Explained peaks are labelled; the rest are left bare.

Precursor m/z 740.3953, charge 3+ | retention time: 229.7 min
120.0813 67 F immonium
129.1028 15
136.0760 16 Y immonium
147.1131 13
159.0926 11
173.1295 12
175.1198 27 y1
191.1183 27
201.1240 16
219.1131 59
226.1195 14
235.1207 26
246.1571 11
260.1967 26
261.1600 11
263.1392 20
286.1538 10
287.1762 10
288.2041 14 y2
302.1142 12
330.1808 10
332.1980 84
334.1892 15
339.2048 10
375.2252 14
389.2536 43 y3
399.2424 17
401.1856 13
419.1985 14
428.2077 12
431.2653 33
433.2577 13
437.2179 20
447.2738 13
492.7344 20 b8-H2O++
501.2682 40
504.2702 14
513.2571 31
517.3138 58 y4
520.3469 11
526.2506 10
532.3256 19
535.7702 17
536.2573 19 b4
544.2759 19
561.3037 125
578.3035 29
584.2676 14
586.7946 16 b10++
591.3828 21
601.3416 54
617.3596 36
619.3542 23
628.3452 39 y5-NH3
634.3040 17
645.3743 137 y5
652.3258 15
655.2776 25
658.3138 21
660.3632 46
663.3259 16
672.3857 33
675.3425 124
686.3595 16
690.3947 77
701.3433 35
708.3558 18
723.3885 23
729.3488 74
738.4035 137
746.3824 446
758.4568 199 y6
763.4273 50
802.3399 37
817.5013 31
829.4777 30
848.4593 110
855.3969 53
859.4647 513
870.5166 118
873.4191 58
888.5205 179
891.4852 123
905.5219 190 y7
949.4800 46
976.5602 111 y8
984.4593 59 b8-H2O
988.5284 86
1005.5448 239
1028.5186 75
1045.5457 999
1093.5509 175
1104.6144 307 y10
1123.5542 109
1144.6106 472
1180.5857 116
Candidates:
1) FPQYHEVTIGAAFLQQTIR | almost certain, 99%
PTMs: none
Formula: C103H155N27O28
Calculated mass: 2218.1535 Da
Error: +4.8 ppm
Explained intensity: 19%
Bonds covered: 11 of 18
Precursor neutral mass: 2218.164 Da
Stretches of unproven order: F1-Y4, H5-I9
Looks chimeric with: VVPHVLATAFSSGTTSVWDLK (3+, m/z 739.07): y1 = 147.11, y2 = 260.20, y3 = 375.23, b4 = 433.26, b5 = 532.33, y4 = 561.30, b8 = 817.50, y7 = 848.46, y11 = 1180.59

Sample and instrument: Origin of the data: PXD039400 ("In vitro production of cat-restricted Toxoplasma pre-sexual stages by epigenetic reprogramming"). Organisms in this study: Homo sapiens and Toxoplasma gondii RH. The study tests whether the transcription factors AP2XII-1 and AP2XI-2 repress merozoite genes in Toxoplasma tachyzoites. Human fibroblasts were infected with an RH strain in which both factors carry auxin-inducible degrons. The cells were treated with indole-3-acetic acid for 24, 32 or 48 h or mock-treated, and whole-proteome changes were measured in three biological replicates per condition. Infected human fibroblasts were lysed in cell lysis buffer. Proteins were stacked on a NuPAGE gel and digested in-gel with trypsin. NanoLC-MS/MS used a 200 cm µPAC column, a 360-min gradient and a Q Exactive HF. Conditions of this sample: strain: RH AP2XII-1 mAID / AP2XI-2 mAID; material: infected human foreskin fibroblast cells; genotype: AP2XII-1 and AP2XI-2 conditional double knockdown (auxin-inducible degron); treatment: indole-3-acetic acid (AP2 depletion); time: 48 h; medium: DMEM with 10% fetal bovine serum. Protease for the digest: trypsin. Acquired on Q Exactive HF.